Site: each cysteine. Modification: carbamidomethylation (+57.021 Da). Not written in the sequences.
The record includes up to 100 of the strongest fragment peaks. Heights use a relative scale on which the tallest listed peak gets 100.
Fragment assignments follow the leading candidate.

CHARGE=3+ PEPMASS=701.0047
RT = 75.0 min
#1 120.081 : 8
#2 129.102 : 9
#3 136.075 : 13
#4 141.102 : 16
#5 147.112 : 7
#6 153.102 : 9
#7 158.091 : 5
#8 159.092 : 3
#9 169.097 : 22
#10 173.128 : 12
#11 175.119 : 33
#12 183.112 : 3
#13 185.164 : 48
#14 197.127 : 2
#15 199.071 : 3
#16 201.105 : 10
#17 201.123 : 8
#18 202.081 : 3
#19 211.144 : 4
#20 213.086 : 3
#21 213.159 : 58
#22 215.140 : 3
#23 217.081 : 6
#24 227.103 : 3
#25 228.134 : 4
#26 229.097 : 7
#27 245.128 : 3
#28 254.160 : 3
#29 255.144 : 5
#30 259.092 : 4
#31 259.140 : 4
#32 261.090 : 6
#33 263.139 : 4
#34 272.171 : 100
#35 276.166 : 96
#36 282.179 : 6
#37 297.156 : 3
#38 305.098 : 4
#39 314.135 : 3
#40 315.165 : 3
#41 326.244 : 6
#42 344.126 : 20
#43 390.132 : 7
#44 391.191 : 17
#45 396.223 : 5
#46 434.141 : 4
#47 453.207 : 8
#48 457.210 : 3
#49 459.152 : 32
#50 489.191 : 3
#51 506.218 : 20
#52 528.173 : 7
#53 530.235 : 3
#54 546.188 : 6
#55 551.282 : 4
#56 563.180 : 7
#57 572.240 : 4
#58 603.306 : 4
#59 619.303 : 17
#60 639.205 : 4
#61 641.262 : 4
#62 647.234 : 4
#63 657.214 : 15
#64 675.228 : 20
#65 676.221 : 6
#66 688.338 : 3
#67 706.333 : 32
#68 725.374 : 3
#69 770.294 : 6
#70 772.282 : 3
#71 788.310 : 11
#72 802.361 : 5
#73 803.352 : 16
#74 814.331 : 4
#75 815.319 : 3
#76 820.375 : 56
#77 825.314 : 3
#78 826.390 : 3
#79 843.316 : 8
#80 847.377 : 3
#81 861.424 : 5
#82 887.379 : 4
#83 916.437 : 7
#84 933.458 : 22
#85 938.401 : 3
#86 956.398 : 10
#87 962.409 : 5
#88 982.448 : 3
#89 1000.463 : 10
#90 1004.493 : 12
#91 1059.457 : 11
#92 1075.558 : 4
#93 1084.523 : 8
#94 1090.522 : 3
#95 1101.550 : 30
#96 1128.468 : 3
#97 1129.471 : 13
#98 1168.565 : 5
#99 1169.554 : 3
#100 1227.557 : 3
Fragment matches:
- 175.119: y1
- 276.166: y2
- 391.191: y3
- 506.218: y4
- 619.303: y5
- 706.333: y6
- 820.375: y7
- 933.458: y8
- 1004.493: y9
- 1101.550: y10
- 551.282: y10^2+
- 213.159: b2
- 326.244: b3
- 1000.463: b9
- 158.091: y1-NH3
- 259.140: y2-NH3
- 489.191: y4-NH3
- 802.361: y7-H2O
- 803.352: y7-NH3
- 916.437: y8-NH3
- 1084.523: y10-NH3
- 982.448: b9-H2O
- 185.164: a2
- 141.102: int. PA-CO
- 169.097: int. PA
- 173.128: int. SL-CO
- 183.112: int. SL-H2O
- 199.071: int. SE-H2O
- 201.105: int. PM-CO
- 201.123: int. SL
- 202.081: int. NS
- 211.144: int. LP
- 217.081: int. SE
- 227.103: int. EP
- 228.134: int. LN
- 229.097: int. PM
- 282.179: int. PAL
- 297.156: int. LNS-H2O
- 314.135: int. SEP
- 315.165: int. LNS
- 344.126: int. PMD
- 396.223: int. PALN
- 457.210: int. LPMD
- 459.152: int. PMDD
- 546.188: int. PMDDS
- 675.228: int. PMDDSE
Matches:
1. LVLPMDDSEPALNSLDDTR, probability 99%
Formula: C88H145N23O34S
Mass error: -5.8 ppm
Explained intensity: 65%
Bonds covered: 12 of 18
Species: Mus musculus
Precursor neutral mass: 2099.992 Da

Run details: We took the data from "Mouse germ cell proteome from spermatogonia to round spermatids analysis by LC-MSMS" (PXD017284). The specimen is from Mus musculus. Sample conditions: material: male germ cells; fraction: fraction 1. Peptides were generated by digestion with trypsin. Peptides were fragmented with HCD and the spectra were recorded on Q Exactive HF.